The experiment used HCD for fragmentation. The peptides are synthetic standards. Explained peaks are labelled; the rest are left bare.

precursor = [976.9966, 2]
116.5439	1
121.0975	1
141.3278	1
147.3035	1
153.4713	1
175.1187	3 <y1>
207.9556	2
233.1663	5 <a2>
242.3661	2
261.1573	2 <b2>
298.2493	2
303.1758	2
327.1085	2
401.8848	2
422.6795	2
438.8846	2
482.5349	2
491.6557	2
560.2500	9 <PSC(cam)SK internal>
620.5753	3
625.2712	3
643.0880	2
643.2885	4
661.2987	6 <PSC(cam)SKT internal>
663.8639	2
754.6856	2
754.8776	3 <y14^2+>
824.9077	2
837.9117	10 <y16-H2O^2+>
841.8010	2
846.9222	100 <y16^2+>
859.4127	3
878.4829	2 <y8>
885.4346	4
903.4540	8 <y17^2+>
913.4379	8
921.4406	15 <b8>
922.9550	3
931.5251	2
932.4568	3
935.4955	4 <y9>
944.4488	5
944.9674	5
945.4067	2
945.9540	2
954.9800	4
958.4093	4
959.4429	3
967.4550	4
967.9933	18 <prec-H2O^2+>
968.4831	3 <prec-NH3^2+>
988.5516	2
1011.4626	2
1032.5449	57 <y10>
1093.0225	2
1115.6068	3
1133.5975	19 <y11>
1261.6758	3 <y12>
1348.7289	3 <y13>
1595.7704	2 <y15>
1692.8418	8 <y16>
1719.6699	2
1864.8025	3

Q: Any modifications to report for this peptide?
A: Yes, the peptide bears carbamidomethylation on C5.

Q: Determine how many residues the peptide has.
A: 18 residues.

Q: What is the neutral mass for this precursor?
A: First m/z − 1.00728, then × 2: 1951.979 Da.

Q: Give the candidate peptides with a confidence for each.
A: FLPSC(cam)SKTPGPGAYTTLR
Chance of being right: 99%
Could also be: n/a

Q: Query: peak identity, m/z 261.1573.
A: The m/z 261.1573 peak is b2, meaning the first 2 residues (FL), charge 1+.